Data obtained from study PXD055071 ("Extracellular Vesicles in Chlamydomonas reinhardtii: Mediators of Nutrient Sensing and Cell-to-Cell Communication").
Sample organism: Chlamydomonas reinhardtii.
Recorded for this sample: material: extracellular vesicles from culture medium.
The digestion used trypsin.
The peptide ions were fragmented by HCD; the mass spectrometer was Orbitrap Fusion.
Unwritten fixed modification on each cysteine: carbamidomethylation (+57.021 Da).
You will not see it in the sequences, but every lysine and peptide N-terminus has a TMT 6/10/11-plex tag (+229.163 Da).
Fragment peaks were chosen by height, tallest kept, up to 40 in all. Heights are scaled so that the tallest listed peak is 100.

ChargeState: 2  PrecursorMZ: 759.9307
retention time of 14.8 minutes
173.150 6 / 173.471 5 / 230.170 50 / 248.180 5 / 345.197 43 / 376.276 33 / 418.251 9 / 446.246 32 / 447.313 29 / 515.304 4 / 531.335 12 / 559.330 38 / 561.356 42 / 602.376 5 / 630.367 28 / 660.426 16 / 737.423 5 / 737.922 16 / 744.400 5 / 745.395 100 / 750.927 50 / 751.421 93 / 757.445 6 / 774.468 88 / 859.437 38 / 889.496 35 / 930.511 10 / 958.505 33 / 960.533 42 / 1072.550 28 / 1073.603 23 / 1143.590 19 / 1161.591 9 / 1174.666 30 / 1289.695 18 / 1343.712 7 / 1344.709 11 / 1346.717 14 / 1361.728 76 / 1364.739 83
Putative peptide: DTLADNVNAK
Assignment confidence: near certain, 99%
Modified residues: only the fixed ones
Elemental formula: C59[13C]8H113N15[15N]2O22
Calculated monoisotopic mass: 1517.8455 Da
Intensity explained: 76%
Cleavages seen: 9 of 9
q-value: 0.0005
From protein: Plasma membrane ATPase (PMA2, Q93Z22)
Precursor neutral mass: 1517.847 Da
Annotation: 376.276 y1, 447.313 y2, 561.356 y3, 660.426 y4, 774.468 y5, 889.496 y6, 960.533 y7, 1174.666 y9, 345.197 b1, 446.246 b2, 559.330 b3, 630.367 b4, 745.395 b5, 859.437 b6, 958.505 b7, 1072.550 b8, 1143.590 b9, 757.445 y5-NH3, 418.251 a2, 531.335 a3, 602.376 a4, 930.511 a7, 750.927 p-H2O++, 751.421 p-NH3++, 230.170 tag ion